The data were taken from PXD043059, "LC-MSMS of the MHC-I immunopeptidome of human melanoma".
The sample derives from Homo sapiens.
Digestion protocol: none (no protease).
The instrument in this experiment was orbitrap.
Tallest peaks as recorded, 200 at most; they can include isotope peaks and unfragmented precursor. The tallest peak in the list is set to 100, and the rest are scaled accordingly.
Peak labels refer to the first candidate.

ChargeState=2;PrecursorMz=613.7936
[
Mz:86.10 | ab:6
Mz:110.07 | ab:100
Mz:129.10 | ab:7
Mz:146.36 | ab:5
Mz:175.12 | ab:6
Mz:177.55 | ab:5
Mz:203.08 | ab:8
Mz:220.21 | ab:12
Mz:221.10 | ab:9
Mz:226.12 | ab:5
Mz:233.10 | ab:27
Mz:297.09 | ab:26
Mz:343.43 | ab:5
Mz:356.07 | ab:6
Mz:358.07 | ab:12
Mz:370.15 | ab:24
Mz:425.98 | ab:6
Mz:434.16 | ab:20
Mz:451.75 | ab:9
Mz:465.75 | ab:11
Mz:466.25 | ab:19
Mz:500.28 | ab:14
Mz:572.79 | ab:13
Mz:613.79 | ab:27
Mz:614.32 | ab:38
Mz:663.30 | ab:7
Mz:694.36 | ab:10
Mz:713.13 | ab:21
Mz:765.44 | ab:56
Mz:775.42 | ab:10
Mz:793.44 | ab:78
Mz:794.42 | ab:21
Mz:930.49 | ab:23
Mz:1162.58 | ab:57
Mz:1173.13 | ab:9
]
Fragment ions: 110.07 is H immonium; 793.44 is b(7); 765.44 is a(7); 233.10 is y(2)-CH4SO; 613.79 is p^2; 297.09 is y(2); 370.15 is y(3)-CH4SO; 930.49 is b(8); 434.16 is y(3); 500.28 is b(4); 465.75 is b(8)^2; 775.42 is b(7)-H2O; 694.36 is b(6); 86.10 is L/I immonium
Assignment: ETIRHGVHM(ox)M
Confidence: fair
Could also be: ETIRHGVHMM(ox) (speculative)
The site of the modification is ambiguous.
Protein's organism: Homo sapiens
Neutral mass: 1225.573 Da